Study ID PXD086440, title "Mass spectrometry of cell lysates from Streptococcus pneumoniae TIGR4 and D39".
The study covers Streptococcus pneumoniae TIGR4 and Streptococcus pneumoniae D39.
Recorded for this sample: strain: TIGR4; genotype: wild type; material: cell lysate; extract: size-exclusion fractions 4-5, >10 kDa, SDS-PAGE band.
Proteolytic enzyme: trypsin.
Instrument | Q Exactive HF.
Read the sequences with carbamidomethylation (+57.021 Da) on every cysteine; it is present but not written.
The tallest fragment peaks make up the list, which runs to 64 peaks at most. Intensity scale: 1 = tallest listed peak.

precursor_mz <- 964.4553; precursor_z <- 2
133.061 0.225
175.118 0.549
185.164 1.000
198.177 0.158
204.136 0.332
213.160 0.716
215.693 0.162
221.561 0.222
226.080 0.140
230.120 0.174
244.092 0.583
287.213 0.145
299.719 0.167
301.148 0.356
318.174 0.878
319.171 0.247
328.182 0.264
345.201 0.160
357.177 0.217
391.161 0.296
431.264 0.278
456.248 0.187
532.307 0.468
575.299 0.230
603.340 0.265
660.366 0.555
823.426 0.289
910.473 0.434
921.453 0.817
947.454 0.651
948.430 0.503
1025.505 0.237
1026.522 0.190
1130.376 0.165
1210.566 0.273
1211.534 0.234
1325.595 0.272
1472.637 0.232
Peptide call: VIDQFDGQDSYGATINGK
How sure: firm, 99%
Modified residues: none | Elemental formula: C83H126N22O31 | Theoretical neutral mass: 1926.8959 Da | Mass error: +0.1 ppm | Explained intensity: 61% | Backbone bonds with an ion: 14 of 17 | From protein: Endopeptidase O (pepO, A0A0H2ZQ35) | Position in protein: 516-533 | Protein's organism: Streptococcus pneumoniae | Observed mass: 1926.896 Da
Annotation:
185.164: a(2)
318.174: y(3)
213.160: b(2)
244.092: internal-DQ
660.366: y(7)
532.307: y(5)
910.473: y(9)
301.148: y(3)-NH3
204.136: y(2)
391.161: internal-DQF
823.426: y(8)
431.264: y(4)
1210.566: y(12)
1325.595: y(13)
603.340: y(6)
328.182: b(3)
1025.505: y(10)
1472.637: y(14)
357.177: internal-IDQ
456.248: b(4)